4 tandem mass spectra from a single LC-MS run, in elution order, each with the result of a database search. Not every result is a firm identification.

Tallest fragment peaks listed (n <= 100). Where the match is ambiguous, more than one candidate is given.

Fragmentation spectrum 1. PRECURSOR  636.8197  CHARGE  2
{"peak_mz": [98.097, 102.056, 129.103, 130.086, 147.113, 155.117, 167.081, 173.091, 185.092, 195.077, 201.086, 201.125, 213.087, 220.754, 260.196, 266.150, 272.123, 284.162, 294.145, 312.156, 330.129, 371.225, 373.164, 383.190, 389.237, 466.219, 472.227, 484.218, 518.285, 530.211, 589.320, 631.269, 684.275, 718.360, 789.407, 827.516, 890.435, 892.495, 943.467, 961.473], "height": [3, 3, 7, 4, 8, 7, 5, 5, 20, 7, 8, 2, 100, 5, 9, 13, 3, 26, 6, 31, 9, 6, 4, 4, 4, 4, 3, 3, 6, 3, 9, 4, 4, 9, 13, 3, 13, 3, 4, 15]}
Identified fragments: immonium E at 102.056, y1-H2O at 129.103, y1-NH3 at 130.086, y1 at 147.113, internal AT at 173.091, a2 at 185.092, b2-H2O at 195.077, internal AE at 201.086, b2 at 213.087, y2 at 260.196, internal AEA at 272.123, a3 at 284.162, b3-H2O at 294.145, b3 at 312.156, internal EAE at 330.129, y3-H2O at 371.225, b4 at 383.190, y3 at 389.237, y4 at 518.285, y5 at 589.320, y6 at 718.360, y7 at 789.407, y8 at 890.435, y9-H2O at 943.467, y9 at 961.473
Candidates:
  [Delta:H(2)C(2)]-EGVATAEAEEIK [probable, 85%]
  another sequence or form [outside chance, 15%]
PTMs: an acetaldehyde adduct on the N-terminus
Share of listed intensity explained: 83%
Measured neutral mass: 1271.625 Da
Residues the ladder does not order: E1-G2

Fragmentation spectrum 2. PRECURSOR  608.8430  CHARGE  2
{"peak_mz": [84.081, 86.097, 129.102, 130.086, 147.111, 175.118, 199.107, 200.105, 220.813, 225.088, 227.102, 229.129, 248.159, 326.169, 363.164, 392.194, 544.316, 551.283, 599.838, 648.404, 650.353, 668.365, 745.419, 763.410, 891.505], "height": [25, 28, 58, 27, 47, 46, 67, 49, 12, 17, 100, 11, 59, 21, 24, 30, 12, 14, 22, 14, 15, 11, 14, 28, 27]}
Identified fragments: immonium K-NH3 at 84.081, immonium L/I at 86.097, y1-H2O at 129.102, y1-NH3 at 130.086, y1 at 147.111, a2 at 199.107, b2 at 227.102, y2 at 248.159, b3 at 326.169, b5-H2O at 551.283, precursor-H2O^2 at 599.838, y6 at 648.404, b6-H2O at 650.353, b6 at 668.365, y7-H2O at 745.419, y7 at 763.410, y8 at 891.505
Candidates:
  [Delta:H(2)C(2)]-EAVKDVTSLTK [favoured, 80%]
  another sequence or form [outside chance, 20%]
Measured neutral mass: 1215.671 Da

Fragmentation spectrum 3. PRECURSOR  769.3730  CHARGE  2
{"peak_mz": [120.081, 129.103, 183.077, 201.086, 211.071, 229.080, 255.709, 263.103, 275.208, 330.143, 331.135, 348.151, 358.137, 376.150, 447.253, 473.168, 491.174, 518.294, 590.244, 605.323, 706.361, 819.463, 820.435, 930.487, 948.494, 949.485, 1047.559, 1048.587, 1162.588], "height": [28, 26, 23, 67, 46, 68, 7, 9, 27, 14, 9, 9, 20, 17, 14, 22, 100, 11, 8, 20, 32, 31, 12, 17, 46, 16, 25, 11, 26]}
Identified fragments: immonium F at 120.081, y1-H2O at 129.103, a2 at 201.086, b2-H2O at 211.071, b2 at 229.080, internal FD at 263.103, y2 at 275.208, a3 at 348.151, b3-H2O at 358.137, b3 at 376.150, y4 at 447.253, b4-H2O at 473.168, b4 at 491.174, y5 at 518.294, b5 at 590.244, y6 at 605.323, y7 at 706.361, y8 at 819.463, y9-H2O at 930.487, y9 at 948.494, y10 at 1047.559, y11 at 1162.588
Candidates:
  [Delta:H(2)C(2)]-DSFDVELTSAGDKK [probable, 90%]
PTMs: an acetaldehyde adduct on the N-terminus
Share of listed intensity explained: 88%
Measured neutral mass: 1536.731 Da
Residues the ladder does not order: D1-S2, G11-D12

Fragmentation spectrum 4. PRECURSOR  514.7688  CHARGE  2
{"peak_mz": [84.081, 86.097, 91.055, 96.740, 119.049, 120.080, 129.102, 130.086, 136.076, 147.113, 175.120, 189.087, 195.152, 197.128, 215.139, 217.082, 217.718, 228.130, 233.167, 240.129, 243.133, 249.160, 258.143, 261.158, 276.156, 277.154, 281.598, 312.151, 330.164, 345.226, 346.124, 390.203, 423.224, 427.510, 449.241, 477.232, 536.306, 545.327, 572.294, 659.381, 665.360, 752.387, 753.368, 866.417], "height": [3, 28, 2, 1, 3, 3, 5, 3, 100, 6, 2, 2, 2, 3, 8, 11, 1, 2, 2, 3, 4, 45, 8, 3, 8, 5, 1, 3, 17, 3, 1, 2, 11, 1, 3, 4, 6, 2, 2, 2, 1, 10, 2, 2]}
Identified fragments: immonium K-NH3 at 84.081, immonium L/I at 86.097, immonium F at 120.080, y1-H2O at 129.102, y1-NH3 at 130.086, immonium Y at 136.076, y1 at 147.113, internal SE-CO at 189.087, internal EL-CO at 215.139, internal SE at 217.082, internal LF-CO at 233.167, internal EL at 243.133, a2 at 249.160, y2-H2O at 258.143, internal LF at 261.158, y2 at 276.156, b2 at 277.154, internal LSE at 330.164, internal ELF at 390.203, y3 at 423.224, internal SELF at 477.232, y4 at 536.306, y5 at 665.360, y6 at 752.387, b6 at 753.368
Candidates:
  YLSELFQ[Deamidated]K [secure, 99%]
PTMs: deamidation on Q7
Share of listed intensity explained: 88%
Measured neutral mass: 1027.523 Da
Residues the ladder does not order: Y1-L2

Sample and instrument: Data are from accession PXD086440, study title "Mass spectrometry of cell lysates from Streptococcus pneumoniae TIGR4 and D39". Organisms in this study: Streptococcus pneumoniae TIGR4 and Streptococcus pneumoniae D39. Sample details: strain: D39; genotype: wild type; material: cell lysate; extract: size-exclusion fractions 4-5, >10 kDa, SDS-PAGE band. Protein digestion was performed with trypsin. Setup: Q Exactive HF, HCD.